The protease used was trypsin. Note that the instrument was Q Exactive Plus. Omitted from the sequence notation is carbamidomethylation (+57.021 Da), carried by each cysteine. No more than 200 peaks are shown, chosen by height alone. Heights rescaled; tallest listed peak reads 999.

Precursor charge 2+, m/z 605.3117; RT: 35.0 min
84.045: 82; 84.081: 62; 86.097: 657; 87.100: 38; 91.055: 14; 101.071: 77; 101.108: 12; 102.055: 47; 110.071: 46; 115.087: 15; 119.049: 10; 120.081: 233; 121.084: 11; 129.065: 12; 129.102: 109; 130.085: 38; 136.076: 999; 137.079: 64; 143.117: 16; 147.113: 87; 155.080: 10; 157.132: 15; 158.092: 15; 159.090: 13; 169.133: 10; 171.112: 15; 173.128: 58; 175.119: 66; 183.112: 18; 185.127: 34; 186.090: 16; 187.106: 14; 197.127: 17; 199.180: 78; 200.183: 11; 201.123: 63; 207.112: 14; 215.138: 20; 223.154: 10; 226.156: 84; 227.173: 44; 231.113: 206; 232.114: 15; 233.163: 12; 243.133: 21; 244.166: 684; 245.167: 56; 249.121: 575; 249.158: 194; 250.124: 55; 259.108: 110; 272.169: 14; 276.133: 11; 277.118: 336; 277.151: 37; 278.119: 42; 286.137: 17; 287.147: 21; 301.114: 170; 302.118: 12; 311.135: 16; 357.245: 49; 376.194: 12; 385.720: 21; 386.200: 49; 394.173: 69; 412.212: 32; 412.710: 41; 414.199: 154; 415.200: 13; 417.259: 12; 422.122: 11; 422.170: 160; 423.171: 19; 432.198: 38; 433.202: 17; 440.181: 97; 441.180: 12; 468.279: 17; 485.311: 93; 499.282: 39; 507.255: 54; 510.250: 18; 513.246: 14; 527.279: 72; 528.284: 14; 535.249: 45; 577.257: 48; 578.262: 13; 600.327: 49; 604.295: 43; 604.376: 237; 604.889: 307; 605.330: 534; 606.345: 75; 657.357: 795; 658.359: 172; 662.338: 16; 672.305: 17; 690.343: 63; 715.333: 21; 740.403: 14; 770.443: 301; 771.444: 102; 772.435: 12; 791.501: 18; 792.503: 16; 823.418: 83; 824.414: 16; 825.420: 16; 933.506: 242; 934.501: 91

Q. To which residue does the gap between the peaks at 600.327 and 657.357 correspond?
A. The separation is 57.030, consistent with glycine (G) at residue mass 57.021.

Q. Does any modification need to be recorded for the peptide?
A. No modification to report.

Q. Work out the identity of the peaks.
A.
  147.113 y1
  244.166 y2
  357.245 y3
  485.311 y4
  600.327 y5
  657.357 y6
  770.443 y7
  385.720 y7^2
  933.506 y8
  277.118 b2
  440.181 b3
  129.102 y1-H2O
  130.085 y1-NH3
  226.156 y2-H2O
  468.279 y4-NH3
  259.108 b2-H2O
  422.170 b3-H2O
  535.249 b4-H2O
  102.055 a1
  249.121 a2
  143.117 int. IG-CO
  171.112 int. IG
  286.137 int. IGD
  301.114 int. GDQ
  414.199 int. IGDQ
  84.045 imm E-H2O
  84.081 imm K-NH3
  86.097 imm L/I
  101.071 imm Q
  101.108 imm K
  120.081 imm F
  136.076 imm Y
  87.100 imm L/I M+1
  121.084 imm F M+1
  137.079 imm Y M+1
  245.167 y2 M+1
  250.124 a2 M+1
  302.118 int. GDQ M+1
  415.200 int. IGDQ M+1
  423.171 b3-H2O M+1
  441.180 b3 M+1
  658.359 y6 M+1
  771.444 y7 M+1
  934.501 y8 M+1

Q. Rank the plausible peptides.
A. EFYIGDQIPK - almost certain

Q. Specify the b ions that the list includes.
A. b2 and b3.

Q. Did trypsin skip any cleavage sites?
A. Zero missed sites.

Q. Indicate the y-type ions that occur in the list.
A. y1, y2, y3, y4, y5, y6, y7 and y8.

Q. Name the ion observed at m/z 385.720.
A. m/z: 385.720 | Ion: y7^2 | Description: the last 7 residues (IGDQIPK), charge 2+